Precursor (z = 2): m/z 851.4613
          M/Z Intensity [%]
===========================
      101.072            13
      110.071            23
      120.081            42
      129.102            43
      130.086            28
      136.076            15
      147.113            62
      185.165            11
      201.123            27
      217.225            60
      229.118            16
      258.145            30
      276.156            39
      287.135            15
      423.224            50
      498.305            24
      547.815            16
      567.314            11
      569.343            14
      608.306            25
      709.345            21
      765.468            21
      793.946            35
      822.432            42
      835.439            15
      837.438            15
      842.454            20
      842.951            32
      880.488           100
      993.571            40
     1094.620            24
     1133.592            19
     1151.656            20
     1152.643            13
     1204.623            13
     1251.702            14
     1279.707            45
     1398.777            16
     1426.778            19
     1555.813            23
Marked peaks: 147.113 [y1]; 276.156 [y2]; 423.224 [y3]; 608.306 [y5]; 709.345 [y6]; 822.432 [y7]; 1133.592 [y10]; 1204.623 [y11]; 793.946 [y14++]; 229.118 [b2]; 498.305 [b4]; 569.343 [b5]; 765.468 [b7]; 880.488 [b8]; 993.571 [b9]; 1094.620 [b10]; 547.815 [b10++]; 1151.656 [b11]; 1279.707 [b12]; 1426.778 [b13]; 1555.813 [b14]; 129.102 [y1-H2O]; 130.086 [y1-NH3]; 258.145 [y2-H2O]; 567.314 [b11-H2O++]; 201.123 [a2]; 1251.702 [a12]; 1398.777 [a13]; 842.454 [parent-H2O++]; 842.951 [parent-NH3++]; 287.135 [internal-TGQ]; 101.072 [imm Q]; 120.081 [imm F]
Proposed sequence: DILRAPVDITGQFEK
Probability: 0.99
Alternatives: nothing close
Chemical formula: C76H124N20O24 | Calculated monoisotopic mass: 1700.9097 Da | Precursor error: -1.0 ppm | Intensity explained: 86% | Bonds covered: 12 of 14 | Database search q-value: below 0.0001 | Protein match: Cysteine--tRNA ligase, cytoplasmic (Cars1, Q9ER72) | Residues: 551-565 | Organism: Mus musculus | Order not fixed by the main ion series: L3-R4, P6-V7

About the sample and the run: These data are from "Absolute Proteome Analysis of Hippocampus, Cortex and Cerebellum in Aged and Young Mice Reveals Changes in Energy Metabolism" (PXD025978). Biological source: Mus musculus. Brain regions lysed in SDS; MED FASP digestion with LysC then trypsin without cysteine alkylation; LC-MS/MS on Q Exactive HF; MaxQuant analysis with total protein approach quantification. Conditions of this sample: strain: C57BL/10J; extract: SDS lysate, MED FASP LysC and trypsin digest. Digestion: trypsin. Fragment spectra were generated by HCD and measured on Q Exactive HF.